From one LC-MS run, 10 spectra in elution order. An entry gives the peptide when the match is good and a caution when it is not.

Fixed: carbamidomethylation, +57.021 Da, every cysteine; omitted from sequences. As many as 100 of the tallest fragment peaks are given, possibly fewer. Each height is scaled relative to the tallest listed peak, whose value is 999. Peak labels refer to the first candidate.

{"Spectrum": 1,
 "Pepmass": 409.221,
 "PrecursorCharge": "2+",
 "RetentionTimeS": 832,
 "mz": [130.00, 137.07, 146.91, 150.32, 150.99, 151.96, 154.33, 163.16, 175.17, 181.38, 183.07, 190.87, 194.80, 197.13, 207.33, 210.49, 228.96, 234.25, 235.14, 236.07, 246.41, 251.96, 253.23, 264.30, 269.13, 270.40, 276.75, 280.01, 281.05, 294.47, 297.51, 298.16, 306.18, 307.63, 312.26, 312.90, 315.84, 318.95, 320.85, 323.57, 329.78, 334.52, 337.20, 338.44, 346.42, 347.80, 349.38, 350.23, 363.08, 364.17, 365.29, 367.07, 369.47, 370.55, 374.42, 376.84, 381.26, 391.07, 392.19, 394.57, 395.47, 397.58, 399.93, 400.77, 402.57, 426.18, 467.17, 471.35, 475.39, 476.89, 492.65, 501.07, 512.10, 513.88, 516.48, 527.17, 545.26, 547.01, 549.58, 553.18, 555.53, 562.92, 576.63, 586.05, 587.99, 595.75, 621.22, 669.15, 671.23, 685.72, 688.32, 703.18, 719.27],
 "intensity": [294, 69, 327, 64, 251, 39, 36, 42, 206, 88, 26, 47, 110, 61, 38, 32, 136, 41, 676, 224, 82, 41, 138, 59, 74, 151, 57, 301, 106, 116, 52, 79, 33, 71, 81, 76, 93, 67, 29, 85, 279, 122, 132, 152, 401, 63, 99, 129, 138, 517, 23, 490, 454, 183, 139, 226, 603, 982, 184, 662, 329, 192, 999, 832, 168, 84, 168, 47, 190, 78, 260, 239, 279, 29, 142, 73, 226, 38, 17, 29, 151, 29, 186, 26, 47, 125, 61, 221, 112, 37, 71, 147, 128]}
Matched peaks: none made
Ranked matches: no reliable match

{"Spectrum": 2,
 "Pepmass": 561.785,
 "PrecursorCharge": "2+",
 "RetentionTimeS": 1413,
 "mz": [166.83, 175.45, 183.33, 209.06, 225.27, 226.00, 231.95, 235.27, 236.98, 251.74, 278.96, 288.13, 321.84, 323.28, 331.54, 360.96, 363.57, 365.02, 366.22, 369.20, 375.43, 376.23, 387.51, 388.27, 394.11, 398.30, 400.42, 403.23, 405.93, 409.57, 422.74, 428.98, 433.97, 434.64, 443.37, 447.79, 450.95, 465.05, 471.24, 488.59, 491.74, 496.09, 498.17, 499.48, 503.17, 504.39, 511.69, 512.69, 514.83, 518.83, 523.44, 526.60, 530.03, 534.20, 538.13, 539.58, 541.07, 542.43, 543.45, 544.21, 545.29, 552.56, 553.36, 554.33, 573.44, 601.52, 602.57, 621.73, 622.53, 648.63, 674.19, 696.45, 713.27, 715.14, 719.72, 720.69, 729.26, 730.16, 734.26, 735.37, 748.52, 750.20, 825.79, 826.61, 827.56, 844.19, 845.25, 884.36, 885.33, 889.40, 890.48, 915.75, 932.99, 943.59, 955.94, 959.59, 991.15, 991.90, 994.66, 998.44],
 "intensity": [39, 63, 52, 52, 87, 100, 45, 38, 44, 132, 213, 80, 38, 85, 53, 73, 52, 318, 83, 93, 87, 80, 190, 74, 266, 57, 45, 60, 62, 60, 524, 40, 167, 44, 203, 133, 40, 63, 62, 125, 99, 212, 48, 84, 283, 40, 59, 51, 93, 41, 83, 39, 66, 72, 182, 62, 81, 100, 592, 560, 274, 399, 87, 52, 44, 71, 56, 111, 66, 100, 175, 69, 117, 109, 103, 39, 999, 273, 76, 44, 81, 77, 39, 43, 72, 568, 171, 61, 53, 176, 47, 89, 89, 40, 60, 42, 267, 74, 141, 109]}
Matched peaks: 503.17 y_4 | 729.26 y_6 +PE | 365.02 y_6^2+ | 844.19 y_7 +D | 422.74 y_7^2+ | 991.15 y_8 +F | 496.09 y_8^2+ | 278.96 b_2 +MF | 394.11 b_3 +D | 889.40 b_7 | 552.56 precursor-H2O^2+ | 730.16 y_6 isotope | 845.25 y_7 isotope | 890.48 b_7 isotope
Ranked matches:
1. MFDPERLSK - probable, 90%
Modified residues: none
Matched intensity: 38%
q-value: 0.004
Source protein: Glutamate--tRNA ligase (gltX, A0A2T5IJI4)
Location: 305-313
Taxon: Trichococcus patagoniensis

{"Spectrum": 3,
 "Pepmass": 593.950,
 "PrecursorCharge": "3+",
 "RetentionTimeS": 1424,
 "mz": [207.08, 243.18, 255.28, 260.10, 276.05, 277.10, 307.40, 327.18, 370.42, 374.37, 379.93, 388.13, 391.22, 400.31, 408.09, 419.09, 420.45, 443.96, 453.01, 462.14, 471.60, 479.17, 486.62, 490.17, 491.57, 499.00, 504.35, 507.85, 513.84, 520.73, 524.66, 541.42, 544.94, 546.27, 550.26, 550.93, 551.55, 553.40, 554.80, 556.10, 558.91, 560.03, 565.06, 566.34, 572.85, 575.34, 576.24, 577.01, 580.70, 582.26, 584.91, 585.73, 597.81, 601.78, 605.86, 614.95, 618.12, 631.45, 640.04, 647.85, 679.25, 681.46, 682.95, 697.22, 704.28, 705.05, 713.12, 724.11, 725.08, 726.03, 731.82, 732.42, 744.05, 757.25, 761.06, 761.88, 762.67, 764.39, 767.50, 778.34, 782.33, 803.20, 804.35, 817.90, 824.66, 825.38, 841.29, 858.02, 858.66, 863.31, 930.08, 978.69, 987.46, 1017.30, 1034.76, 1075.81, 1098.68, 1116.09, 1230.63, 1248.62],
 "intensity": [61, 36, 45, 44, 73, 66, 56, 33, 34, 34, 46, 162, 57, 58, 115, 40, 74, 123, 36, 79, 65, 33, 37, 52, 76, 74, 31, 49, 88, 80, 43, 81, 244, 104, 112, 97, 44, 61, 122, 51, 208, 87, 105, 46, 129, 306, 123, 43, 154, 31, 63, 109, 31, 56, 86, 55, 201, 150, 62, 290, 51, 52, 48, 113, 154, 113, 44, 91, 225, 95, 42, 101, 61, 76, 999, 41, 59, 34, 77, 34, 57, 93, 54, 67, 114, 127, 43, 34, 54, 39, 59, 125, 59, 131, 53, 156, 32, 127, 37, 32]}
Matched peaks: 388.13 y_4 | 520.73 y_14^3+ | 987.46 b_9 | 558.91 b_10^2+ +E | 697.22 b_12^2+ +IY | 732.42 b_13^2+ +A | 803.20 b_15^2+ +AA
Ranked matches:
1. YGNLHASDEEIYAAAR - uncertain, 55%

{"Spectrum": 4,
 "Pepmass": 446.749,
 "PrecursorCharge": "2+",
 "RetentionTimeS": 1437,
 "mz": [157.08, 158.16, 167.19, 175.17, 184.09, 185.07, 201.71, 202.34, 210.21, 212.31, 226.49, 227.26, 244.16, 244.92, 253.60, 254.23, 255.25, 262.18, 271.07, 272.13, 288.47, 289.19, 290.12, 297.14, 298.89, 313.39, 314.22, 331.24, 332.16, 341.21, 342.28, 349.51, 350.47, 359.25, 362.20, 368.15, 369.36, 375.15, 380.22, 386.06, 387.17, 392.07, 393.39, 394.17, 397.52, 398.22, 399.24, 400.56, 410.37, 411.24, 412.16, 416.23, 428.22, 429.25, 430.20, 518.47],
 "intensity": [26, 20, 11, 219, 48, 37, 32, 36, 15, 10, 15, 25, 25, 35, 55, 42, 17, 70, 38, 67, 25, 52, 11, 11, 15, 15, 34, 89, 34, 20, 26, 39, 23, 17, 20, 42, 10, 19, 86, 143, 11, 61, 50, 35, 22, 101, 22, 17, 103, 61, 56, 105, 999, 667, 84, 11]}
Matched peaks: none made
Ranked matches: no reliable match

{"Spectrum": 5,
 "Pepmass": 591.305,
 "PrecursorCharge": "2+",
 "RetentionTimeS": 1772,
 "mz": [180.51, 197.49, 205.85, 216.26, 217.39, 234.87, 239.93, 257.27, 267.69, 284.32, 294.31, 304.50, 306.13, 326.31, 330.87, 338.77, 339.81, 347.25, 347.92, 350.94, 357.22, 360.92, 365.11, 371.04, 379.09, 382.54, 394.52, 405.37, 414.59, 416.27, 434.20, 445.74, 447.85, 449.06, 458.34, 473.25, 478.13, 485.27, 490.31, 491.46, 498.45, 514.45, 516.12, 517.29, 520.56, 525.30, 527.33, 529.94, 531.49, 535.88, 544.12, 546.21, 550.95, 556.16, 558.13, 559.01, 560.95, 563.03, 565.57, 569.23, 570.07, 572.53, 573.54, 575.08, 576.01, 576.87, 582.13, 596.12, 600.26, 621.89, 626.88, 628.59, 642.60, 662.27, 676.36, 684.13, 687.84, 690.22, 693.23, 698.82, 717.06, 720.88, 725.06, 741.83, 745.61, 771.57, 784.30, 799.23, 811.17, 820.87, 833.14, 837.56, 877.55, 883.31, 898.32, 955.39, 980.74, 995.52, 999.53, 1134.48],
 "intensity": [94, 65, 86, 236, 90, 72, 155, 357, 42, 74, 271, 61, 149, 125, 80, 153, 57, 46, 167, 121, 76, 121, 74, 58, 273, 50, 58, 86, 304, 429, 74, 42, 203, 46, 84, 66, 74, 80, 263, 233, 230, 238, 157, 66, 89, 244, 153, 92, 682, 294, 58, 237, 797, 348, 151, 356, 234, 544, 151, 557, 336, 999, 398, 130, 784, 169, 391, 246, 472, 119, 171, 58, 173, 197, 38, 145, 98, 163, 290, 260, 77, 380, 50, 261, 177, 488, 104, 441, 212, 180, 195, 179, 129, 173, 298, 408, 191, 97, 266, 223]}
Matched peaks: none made
Ranked matches: no peptide assigned

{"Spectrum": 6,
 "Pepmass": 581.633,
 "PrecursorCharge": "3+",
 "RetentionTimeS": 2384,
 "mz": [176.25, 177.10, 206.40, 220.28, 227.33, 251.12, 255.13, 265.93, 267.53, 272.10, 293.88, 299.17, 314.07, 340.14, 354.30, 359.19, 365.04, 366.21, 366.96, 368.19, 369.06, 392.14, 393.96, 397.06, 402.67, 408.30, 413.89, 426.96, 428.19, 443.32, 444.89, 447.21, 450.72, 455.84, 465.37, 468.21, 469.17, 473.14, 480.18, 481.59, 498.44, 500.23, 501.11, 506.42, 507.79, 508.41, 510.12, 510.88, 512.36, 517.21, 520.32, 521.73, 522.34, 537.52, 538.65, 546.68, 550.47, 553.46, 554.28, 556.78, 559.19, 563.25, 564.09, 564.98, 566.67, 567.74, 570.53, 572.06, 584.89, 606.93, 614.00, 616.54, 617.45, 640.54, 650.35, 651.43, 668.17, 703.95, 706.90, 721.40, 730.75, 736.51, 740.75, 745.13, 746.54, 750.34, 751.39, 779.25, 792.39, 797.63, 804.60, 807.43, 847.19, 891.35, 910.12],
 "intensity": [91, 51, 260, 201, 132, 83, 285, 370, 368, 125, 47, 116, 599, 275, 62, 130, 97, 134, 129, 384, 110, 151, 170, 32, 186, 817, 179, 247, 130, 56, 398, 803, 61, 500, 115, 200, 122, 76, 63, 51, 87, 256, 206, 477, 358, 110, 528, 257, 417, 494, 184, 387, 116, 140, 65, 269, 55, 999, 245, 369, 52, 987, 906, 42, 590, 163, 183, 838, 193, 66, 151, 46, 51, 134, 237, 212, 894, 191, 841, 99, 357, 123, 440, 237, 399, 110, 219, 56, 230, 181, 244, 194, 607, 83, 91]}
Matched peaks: none made
Ranked matches: unidentified

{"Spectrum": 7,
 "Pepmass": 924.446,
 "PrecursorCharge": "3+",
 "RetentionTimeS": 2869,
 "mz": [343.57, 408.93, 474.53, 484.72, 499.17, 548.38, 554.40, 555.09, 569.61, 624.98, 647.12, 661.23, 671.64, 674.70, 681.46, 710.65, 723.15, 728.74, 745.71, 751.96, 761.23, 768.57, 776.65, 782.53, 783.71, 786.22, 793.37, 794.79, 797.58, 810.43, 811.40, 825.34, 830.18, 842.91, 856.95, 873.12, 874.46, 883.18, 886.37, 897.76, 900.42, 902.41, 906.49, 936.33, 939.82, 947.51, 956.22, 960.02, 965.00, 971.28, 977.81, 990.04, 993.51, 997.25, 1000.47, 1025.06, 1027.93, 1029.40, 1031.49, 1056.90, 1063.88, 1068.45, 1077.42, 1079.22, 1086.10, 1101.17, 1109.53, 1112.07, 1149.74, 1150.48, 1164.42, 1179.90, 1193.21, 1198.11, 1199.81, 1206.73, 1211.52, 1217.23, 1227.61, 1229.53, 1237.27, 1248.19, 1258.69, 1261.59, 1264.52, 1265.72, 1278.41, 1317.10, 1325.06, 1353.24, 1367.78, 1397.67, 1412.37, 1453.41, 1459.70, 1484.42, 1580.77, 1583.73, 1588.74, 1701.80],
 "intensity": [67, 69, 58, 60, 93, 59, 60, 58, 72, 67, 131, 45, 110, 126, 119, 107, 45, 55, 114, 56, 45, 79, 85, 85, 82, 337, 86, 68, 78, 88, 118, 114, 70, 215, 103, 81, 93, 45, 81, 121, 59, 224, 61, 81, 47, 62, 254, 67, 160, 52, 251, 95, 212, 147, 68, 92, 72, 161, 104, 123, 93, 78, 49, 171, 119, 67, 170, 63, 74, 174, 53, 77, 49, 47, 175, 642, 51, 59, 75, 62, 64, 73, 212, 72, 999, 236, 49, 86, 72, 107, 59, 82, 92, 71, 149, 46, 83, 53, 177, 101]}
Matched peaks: none made
Ranked matches: no reliable match

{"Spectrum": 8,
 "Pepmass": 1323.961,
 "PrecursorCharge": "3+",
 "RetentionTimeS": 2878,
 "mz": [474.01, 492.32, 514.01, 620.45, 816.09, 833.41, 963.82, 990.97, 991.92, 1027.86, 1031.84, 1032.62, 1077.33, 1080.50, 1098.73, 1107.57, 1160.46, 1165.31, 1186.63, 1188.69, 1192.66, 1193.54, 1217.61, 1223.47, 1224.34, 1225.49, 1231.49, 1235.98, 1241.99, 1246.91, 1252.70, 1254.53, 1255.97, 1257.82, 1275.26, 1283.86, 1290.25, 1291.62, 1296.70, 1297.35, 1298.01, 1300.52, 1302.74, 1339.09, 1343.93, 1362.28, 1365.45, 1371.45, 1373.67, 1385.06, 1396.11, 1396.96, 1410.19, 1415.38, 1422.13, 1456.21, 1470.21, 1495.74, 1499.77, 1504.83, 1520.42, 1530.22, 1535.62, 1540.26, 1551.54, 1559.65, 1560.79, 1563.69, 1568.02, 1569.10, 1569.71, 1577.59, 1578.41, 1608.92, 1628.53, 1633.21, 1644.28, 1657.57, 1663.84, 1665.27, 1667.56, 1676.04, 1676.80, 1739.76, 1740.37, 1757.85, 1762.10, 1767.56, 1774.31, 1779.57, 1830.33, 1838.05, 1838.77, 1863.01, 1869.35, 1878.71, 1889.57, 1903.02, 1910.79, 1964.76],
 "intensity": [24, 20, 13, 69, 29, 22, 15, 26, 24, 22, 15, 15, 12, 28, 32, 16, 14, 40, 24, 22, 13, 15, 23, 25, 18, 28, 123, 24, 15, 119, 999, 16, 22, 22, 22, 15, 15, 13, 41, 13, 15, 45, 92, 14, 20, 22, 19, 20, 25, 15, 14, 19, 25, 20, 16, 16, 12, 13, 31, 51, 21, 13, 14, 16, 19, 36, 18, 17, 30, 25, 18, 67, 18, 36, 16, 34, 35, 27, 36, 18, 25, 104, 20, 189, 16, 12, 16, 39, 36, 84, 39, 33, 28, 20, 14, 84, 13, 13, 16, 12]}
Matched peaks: none made
Ranked matches: no confident match

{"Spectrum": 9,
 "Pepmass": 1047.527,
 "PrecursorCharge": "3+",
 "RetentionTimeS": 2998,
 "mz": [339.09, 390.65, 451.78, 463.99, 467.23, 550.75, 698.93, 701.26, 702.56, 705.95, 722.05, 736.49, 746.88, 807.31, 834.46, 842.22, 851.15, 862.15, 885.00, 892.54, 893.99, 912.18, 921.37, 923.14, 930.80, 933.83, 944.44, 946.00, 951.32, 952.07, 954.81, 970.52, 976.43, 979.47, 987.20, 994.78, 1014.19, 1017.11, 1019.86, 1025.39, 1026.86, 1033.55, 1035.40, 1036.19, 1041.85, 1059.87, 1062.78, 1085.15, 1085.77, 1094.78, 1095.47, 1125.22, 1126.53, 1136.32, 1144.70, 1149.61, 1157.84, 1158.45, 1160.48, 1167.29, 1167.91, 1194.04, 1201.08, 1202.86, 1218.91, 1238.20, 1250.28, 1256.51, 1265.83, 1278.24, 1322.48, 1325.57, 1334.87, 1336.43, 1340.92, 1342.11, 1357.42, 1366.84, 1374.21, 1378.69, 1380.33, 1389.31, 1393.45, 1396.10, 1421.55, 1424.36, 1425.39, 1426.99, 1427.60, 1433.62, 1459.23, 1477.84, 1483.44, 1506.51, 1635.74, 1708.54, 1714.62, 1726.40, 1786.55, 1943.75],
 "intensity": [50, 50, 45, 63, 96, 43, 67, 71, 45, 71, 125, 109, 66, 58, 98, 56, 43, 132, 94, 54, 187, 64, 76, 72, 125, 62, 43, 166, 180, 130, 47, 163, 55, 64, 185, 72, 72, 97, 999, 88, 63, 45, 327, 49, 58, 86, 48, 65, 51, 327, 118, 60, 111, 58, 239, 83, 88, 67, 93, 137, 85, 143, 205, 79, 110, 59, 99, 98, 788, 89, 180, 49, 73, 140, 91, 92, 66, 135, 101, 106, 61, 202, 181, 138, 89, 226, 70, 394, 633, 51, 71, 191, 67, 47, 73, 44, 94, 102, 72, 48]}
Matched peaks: none made
Ranked matches: no confident match

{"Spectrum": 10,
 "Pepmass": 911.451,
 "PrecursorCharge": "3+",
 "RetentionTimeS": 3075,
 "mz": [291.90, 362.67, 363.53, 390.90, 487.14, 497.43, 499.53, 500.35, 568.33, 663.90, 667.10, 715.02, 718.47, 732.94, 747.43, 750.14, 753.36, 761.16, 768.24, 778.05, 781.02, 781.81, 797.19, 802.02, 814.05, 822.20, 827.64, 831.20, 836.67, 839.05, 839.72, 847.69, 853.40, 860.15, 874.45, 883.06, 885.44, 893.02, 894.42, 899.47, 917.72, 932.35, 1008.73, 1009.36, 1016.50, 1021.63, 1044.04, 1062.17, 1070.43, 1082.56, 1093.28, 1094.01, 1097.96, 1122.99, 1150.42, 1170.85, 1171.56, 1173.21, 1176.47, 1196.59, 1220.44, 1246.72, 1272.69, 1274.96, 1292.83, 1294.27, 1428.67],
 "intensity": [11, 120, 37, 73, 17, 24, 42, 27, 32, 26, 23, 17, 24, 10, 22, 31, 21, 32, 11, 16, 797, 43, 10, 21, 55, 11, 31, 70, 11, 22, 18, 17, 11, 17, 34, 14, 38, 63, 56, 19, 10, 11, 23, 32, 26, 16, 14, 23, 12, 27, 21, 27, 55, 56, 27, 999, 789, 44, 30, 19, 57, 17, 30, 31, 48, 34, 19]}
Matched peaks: none made
Ranked matches: no reliable match

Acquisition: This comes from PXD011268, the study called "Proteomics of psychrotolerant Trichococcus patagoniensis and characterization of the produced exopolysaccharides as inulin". The sample was sourced from Trichococcus patagoniensis. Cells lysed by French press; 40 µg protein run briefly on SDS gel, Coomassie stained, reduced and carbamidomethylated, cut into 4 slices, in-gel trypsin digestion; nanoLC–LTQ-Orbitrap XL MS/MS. Experimental condition: strain: DSM 18806T; material: cells; treatment: growth at 30 °C; extract: French press lysate, in-gel tryptic digest; fraction: gel slice b. enzyme=trypsin. MS/MS fragmentation: CID. The fragment scans are low resolution (about ±0.5 m/z).